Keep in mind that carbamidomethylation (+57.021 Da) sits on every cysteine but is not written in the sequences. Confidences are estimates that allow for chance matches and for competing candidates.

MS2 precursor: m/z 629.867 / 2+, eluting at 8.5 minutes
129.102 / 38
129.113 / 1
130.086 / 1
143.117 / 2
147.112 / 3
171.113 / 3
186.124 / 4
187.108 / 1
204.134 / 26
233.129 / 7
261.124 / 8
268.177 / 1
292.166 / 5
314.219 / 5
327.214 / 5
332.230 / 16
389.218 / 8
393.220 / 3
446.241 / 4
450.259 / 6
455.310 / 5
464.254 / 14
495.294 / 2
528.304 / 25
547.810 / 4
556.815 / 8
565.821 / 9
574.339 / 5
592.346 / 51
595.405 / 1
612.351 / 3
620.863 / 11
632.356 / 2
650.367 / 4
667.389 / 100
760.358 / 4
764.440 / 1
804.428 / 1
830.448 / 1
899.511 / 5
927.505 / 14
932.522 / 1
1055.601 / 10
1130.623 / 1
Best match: GLRKPDPYKGK (prob. 99%)
Mods: none
Theoretical neutral mass: 1257.7194 Da
Backbone bonds with an ion: 8 of 10
Organism: Frankia alni
Order not fixed by the main ion series: G1-L2, P5-D6
Interpreted peaks: 147.112 -> y_1, 204.134 -> y_2, 332.230 -> y_3, 495.294 -> y_4, 592.346 -> y_5, 804.428 -> y_7, 932.522 -> y_8, 171.113 -> b_2, 327.214 -> b_3, 455.310 -> b_4, 667.389 -> b_6, 764.440 -> b_7, 927.505 -> b_8, 464.254 -> b_8^2, 1055.601 -> b_9, 528.304 -> b_9^2, 556.815 -> b_10^2, 129.102 -> y_1-H2O, 130.086 -> y_1-NH3, 186.124 -> y_2-H2O, 187.108 -> y_2-NH3, 314.219 -> y_3-H2O, 650.367 -> b_6-NH3, 547.810 -> b_10-H2O^2, 143.117 -> a_2, 899.511 -> a_8, 620.863 -> precursor-H2O^2, 233.129 -> internal PY-CO, 261.124 -> internal PY, 292.166 -> internal YK, 389.218 -> internal PYK, 446.241 -> internal PYKG, 129.113 -> imm(R)

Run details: This one is from Frankia alni ACN14a. Recorded for this sample: strain: ACN14a. Proteolysis was carried out with trypsin. The measurements were made on Q Exactive.